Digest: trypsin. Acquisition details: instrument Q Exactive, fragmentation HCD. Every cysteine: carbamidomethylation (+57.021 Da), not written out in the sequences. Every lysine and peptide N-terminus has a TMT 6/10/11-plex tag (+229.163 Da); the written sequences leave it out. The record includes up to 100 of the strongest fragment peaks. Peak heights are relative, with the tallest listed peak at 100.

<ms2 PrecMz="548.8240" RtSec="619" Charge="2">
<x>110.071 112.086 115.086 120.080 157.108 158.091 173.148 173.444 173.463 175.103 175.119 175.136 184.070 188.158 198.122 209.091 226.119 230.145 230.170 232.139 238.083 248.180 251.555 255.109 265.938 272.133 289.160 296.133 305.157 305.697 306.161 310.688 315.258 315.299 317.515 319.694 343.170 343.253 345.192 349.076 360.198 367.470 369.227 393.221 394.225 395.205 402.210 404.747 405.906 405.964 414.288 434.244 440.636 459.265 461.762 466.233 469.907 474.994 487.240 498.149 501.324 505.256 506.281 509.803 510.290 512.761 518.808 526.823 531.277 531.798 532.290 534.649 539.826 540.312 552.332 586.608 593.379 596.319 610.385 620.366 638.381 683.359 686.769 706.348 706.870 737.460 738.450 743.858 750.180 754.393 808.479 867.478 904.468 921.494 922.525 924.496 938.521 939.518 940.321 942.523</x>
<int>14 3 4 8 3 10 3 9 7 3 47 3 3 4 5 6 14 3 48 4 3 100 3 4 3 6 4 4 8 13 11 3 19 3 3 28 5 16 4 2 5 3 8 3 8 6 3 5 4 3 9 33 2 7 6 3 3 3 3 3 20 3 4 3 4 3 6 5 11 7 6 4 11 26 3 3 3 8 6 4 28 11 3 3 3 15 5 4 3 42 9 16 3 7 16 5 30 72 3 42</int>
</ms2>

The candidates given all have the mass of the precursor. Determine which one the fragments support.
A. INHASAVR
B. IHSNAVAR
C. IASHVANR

Choose C, IASHVANR.

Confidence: 0.99
Matched peaks: 110.071 -> imm. H; 112.086 -> imm. R-17; 157.108 -> y1-18; 158.091 -> y1-17; 175.119 -> y1; 230.170 -> whole tag; 272.133 -> y2-17; 289.160 -> y2; 296.133 -> int(ASH); 310.688 -> b4-18^2; 315.258 -> a1; 319.694 -> b4^2; 343.170 -> y3-17; 343.253 -> b1; 360.198 -> y3; 369.227 -> b5^2; 395.205 -> int(ASHV); 404.747 -> b6^2; 414.288 -> b2; 459.265 -> y4; 461.762 -> b7^2; 501.324 -> b3; 539.826 -> precursor-18^2; 540.312 -> precursor-17^2; 596.319 -> y5; 610.385 -> a4; 620.366 -> b4-18; 638.381 -> b4; 683.359 -> y6; 737.460 -> b5; 754.393 -> y7; 808.479 -> b6; 922.525 -> b7